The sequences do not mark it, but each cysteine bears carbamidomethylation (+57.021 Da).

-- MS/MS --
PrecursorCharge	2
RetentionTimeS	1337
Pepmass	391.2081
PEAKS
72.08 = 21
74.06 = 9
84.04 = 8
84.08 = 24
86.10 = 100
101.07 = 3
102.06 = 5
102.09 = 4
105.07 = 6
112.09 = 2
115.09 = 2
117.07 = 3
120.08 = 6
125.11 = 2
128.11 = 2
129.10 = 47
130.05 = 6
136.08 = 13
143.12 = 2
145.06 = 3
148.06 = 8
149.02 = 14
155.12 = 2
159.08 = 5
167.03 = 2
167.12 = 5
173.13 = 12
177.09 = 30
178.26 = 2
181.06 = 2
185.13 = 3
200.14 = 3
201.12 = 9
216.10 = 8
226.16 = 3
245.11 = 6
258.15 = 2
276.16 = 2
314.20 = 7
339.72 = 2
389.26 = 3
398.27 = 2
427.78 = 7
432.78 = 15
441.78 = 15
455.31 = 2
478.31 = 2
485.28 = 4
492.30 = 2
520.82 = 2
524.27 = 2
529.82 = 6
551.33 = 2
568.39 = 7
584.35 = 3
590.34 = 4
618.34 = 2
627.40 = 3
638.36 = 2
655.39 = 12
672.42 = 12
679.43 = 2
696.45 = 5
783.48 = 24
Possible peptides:
1) SGLKTFE - 70%
Ions assigned: 148.06: y1, 524.27: y4, 145.06: b2, 258.15: b3, 130.05: y1-H2O, 117.07: a2, 74.06: imm T, 84.04: imm E-H2O, 84.08: imm K-NH3, 86.10: imm L/I, 102.06: imm E, 120.08: imm F

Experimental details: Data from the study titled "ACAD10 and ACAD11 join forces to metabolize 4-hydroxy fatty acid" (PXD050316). organism=Homo sapiens. Recorded for this sample: material: cell lysate affinity pull-down; extract: anti-HA pull-down. The peptides come from proteins digested with Glu-C. For these measurements the instrument was Orbitrap Fusion Lumos and fragmentation was done by HCD.